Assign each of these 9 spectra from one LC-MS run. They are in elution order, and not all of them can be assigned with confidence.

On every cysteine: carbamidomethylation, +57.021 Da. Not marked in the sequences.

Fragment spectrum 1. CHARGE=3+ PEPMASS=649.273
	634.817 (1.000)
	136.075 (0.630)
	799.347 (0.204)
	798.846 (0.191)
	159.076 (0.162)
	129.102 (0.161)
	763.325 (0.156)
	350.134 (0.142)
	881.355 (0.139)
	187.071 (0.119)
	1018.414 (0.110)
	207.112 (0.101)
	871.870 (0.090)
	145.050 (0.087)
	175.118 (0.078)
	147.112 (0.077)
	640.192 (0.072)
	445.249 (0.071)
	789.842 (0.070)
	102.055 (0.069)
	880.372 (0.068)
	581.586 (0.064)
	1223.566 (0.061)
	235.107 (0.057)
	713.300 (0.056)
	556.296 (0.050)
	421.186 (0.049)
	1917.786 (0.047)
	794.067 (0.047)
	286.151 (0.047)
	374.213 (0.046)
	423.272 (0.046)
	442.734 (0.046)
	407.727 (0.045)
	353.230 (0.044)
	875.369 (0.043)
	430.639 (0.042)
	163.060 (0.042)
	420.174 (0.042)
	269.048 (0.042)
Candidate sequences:
1. DAYATYDKHGCKDNCK	0.90
Peak labels: y1-H2O (129.102), imm. Y (136.075), y1 (147.112), a2 (159.076), b2 (187.071), internal-AY-CO (207.112), internal-AY (235.107), b3 (350.134), y3 (421.186), b13++ (763.325), y13-H2O++ (789.842), y13++ (798.846), y13++ M+1 (799.347), y14-NH3++ (871.870), y14++ (880.372), y7 (881.355), y8 (1018.414)

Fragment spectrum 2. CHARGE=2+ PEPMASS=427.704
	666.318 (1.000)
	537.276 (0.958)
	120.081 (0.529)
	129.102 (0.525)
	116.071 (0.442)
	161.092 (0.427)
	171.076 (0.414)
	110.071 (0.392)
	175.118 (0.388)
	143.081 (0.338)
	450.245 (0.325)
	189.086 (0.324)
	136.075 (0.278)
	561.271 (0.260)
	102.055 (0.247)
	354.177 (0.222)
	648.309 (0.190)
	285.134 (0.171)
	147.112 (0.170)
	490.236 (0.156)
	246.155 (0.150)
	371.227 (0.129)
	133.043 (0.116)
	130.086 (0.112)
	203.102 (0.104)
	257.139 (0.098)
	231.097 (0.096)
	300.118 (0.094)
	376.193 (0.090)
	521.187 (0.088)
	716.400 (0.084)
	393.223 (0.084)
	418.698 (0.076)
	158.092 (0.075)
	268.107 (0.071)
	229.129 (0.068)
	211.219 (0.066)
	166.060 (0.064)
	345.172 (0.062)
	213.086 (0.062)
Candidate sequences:
1. STESGFAR	0.99
Peak labels: imm. E (102.055), imm. F (120.081), y1-NH3 (158.092), a2 (161.092), b2-H2O (171.076), y1 (175.118), b2 (189.086), internal-TE-CO (203.102), internal-TE-H2O (213.086), y2-NH3 (229.129), internal-TE (231.097), y2 (246.155), b3-H2O (300.118), y3-NH3 (376.193), y3 (393.223), p-H2O++ (418.698), y4 (450.245), y5 (537.276), y6-H2O (648.309), y6 (666.318)

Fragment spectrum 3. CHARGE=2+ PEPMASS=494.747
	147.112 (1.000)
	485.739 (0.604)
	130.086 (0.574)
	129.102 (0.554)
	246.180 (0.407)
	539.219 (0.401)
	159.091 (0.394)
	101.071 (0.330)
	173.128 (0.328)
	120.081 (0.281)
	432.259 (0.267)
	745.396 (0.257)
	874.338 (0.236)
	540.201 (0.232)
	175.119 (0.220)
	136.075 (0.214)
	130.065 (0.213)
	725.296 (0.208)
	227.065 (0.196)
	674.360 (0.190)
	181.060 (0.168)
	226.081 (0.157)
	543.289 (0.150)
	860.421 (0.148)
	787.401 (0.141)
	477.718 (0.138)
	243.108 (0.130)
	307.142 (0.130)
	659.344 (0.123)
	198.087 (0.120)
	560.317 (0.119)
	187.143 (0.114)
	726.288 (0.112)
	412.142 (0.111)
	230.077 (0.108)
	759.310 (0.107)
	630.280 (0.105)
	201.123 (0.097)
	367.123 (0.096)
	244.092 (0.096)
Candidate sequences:
1. QDANQWVK	0.99
Peak labels: a1 (101.071), y1-H2O (129.102), y1-NH3 (130.086), y1 (147.112), imm. W (159.091), b2-H2O (226.081), b2-NH3 (227.065), internal-NQ (243.108), b2 (244.092), y2 (246.180), b4-NH3 (412.142), y3 (432.259), p-H2O++ (485.739), b5-H2O (539.219), b5-NH3 (540.201), y4-NH3 (543.289), y4 (560.317), y5 (674.360), b6-H2O (725.296), b6-NH3 (726.288), y6 (745.396), y7 (860.421)

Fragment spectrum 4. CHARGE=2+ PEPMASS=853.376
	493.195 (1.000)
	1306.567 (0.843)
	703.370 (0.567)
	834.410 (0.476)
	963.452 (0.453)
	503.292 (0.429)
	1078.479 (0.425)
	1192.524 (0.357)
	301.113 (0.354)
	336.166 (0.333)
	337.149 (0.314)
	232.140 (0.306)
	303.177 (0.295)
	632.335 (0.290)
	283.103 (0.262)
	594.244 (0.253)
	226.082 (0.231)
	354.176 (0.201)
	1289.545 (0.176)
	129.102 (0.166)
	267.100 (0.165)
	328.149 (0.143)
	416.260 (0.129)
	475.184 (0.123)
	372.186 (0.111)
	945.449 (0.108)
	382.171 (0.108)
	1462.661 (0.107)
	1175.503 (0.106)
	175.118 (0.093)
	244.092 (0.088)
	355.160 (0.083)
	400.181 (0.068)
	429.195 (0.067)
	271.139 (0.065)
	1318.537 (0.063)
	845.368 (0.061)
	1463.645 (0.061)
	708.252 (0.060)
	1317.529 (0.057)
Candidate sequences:
1. ENGVNNDEMAESLAGR	0.99
Peak labels: y1 (175.118), b2-H2O (226.082), y2 (232.140), b2 (244.092), internal-NGV (271.139), b3-H2O (283.103), b3 (301.113), y3 (303.177), a4 (372.186), b4-H2O (382.171), b4 (400.181), y4 (416.260), y5 (503.292), y6 (632.335), y7 (703.370), y8 (834.410), y9-H2O (945.449), y9 (963.452), y10 (1078.479), y11-NH3 (1175.503), y11 (1192.524), y12-NH3 (1289.545), y12 (1306.567), y14 (1462.661)

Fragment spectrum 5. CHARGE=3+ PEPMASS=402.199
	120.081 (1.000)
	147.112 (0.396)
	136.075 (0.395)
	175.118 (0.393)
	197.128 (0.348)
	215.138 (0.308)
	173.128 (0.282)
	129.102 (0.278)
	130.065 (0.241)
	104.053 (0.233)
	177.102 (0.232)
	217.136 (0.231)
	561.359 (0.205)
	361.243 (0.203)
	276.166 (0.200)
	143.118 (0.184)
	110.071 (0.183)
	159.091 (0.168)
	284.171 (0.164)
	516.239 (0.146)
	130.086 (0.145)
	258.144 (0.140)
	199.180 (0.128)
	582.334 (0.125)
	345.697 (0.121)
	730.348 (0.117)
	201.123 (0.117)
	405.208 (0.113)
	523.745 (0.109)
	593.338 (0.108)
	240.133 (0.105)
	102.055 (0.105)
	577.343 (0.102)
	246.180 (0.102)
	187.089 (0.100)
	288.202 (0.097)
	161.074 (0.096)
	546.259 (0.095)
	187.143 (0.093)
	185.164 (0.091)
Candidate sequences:
1. MMIVFDSPHK	0.70
2. other	0.30
Peak labels: imm. M (104.053), imm. H (110.071), imm. F (120.081), y1-H2O (129.102), y1-NH3 (130.086), y1 (147.112), y2 (284.171), y6 (730.348)

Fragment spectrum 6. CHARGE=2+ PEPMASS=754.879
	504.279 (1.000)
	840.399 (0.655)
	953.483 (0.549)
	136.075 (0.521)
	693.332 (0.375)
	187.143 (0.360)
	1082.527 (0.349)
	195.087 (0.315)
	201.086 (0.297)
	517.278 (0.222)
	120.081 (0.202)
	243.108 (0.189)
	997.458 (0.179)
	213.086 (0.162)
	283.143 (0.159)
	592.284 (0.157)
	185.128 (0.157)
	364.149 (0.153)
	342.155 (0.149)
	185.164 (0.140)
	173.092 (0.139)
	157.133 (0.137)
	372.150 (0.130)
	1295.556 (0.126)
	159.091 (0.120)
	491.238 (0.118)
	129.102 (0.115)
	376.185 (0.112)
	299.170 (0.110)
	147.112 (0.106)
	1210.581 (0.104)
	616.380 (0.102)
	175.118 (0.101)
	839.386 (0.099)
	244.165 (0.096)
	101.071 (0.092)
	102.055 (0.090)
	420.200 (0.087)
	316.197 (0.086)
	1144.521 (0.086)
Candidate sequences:
1. LANQELFTTAGGMR	0.99
Peak labels: imm. Q (101.071), imm. E (102.055), imm. F (120.081), a2 (157.133), y1 (175.118), b2 (185.128), b3 (299.170), internal-NQE (372.150), y4 (420.200), y5 (491.238), y6 (592.284), y7 (693.332), y8 (840.399), y9 (953.483), y10 (1082.527), y11 (1210.581)
Likely also present: AEYFSAGYDPPYK, charge 2, m/z 754.34; its peaks: y1 (147.112), b2 (201.086), b3 (364.149), y4 (504.279), y7 (839.386), y9 (997.458), y10 (1144.521)

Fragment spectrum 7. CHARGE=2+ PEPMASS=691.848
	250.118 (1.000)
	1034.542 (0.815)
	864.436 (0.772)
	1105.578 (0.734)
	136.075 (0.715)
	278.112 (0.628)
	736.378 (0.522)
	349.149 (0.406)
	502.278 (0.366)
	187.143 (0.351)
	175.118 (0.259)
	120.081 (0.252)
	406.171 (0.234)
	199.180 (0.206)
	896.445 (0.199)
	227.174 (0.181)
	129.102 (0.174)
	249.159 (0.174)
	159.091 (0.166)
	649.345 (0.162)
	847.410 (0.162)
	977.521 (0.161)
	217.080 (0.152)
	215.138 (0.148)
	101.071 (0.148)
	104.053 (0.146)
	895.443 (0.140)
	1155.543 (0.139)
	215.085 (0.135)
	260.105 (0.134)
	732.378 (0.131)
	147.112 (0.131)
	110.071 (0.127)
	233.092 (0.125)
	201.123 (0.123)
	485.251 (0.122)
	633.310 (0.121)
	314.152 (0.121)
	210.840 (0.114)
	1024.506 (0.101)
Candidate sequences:
1. NYAGIQSFPVMR	0.99
Peak labels: imm. Q (101.071), imm. M (104.053), imm. F (120.081), imm. Y (136.075), y1 (175.118), a2 (250.118), b2-H2O (260.105), b2 (278.112), b3 (349.149), b4 (406.171), y4-NH3 (485.251), y4 (502.278), y5 (649.345), y6 (736.378), y7-NH3 (847.410), y7 (864.436), y8 (977.521), y9 (1034.542), y10 (1105.578)

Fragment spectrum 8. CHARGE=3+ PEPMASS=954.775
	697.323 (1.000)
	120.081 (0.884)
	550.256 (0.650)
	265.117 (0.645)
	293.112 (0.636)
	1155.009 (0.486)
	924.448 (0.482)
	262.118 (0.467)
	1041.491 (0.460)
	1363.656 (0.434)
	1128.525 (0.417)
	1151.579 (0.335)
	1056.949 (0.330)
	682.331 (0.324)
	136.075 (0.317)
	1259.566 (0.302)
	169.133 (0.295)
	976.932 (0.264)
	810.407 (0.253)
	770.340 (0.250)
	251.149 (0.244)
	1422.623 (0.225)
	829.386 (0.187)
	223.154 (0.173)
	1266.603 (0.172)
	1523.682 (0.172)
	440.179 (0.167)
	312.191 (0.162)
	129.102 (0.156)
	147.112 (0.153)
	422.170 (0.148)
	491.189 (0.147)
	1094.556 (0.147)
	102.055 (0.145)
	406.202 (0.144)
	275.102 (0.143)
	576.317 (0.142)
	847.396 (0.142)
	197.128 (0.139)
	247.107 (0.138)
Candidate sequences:
1. TPITATEDGPTEGDNPDGGLNIFGSGSSR	0.90
Peak labels: imm. E (102.055), imm. F (120.081), b3 (312.191), y4 (406.202), y6 (550.256), y14++ (682.331), y7 (697.323), y8 (810.407), b8 (829.386), y9 (924.448), y11 (1094.556), y12 (1151.579), y13 (1266.603), y14 (1363.656)

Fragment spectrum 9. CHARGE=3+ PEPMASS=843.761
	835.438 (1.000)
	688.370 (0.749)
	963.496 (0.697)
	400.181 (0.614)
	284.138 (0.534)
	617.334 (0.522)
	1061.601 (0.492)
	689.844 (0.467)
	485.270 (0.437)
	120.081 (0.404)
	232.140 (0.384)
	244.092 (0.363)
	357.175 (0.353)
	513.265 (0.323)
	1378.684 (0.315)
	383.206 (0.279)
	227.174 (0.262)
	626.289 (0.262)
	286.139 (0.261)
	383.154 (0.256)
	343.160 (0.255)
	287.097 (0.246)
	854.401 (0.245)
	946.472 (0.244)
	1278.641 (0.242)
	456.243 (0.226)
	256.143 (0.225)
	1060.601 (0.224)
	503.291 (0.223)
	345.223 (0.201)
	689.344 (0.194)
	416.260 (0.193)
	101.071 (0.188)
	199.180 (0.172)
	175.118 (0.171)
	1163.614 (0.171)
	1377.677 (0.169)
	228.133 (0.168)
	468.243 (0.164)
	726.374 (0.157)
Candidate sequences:
1. LNDGIPWVNELDSLQFANSAIGR	0.99
Peak labels: imm. Q (101.071), imm. F (120.081), y1 (175.118), b2 (228.133), y2 (232.140), internal-NE (244.092), internal-PW-CO (256.143), internal-PW (284.138), internal-DGI (286.139), internal-NDG (287.097), b3 (343.160), y3 (345.223), internal-NEL (357.175), b4-NH3 (383.154), internal-PWV (383.206), b4 (400.181), y4 (416.260), internal-VNEL (456.243), a5 (485.270), y5 (503.291), b5 (513.265), y6 (617.334), internal-PWVNE (626.289), y7 (688.370), y8 (835.438), y9-NH3 (946.472), y9 (963.496), y11 (1163.614), y12 (1278.641)

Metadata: Organism of origin: Actinia fragacea. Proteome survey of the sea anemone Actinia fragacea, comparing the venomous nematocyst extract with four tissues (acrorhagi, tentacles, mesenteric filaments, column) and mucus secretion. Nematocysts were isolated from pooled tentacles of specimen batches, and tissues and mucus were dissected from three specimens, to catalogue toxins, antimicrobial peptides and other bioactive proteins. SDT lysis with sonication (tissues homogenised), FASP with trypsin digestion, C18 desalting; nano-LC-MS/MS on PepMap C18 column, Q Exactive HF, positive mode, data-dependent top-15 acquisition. Sample details: material: nematocysts; extract: SDT buffer protein extract, trypsin digest. The peptides result from digestion with trypsin. The experiment used Q Exactive HF as its mass spectrometer.